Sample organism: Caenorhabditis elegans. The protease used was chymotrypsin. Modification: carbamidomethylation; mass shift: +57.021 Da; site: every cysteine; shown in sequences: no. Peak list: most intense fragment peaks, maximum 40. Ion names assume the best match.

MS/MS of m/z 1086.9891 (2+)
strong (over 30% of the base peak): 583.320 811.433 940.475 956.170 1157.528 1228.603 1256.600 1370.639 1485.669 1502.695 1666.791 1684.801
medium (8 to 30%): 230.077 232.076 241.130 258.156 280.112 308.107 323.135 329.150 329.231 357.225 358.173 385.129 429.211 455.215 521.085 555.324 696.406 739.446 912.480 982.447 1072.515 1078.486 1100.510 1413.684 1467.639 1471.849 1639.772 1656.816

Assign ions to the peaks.
y2 = 329.150 | b2 = 258.156 | b3 = 357.225 | b5 = 583.320 | b6 = 696.406 | b7 = 811.433 | b8 = 940.475 | b9 = 1100.510 | b10 = 1157.528 | b11 = 1256.600 | b12 = 1370.639 | b13 = 1485.669 | b15 = 1684.801 | b2-NH3 = 241.130 | b15-H2O = 1666.791 | a3 = 329.231 | a5 = 555.324 | a8 = 912.480 | a9 = 1072.515 | a11 = 1228.603 | a15 = 1656.816 | prec-NH3++ = 1078.486 | int. ND = 230.077 | int. AC = 232.076 | int. CF-CO = 280.112 | int. CF = 308.107 | int. NDK = 358.173 | int. NDKA = 429.211 | int. PEID = 455.215

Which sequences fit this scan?
TRVPEIDECGVNDKACFY, probability 99%

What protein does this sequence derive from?
NADH dehydrogenase [ubiquinone] 1 beta subcomplex subunit 10 (ndub-10, Q93831), residues 73 to 90.

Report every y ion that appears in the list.
y2.

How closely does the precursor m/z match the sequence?
Taking 1086.9881 as the calculated m/z, the error equals +0.9 ppm.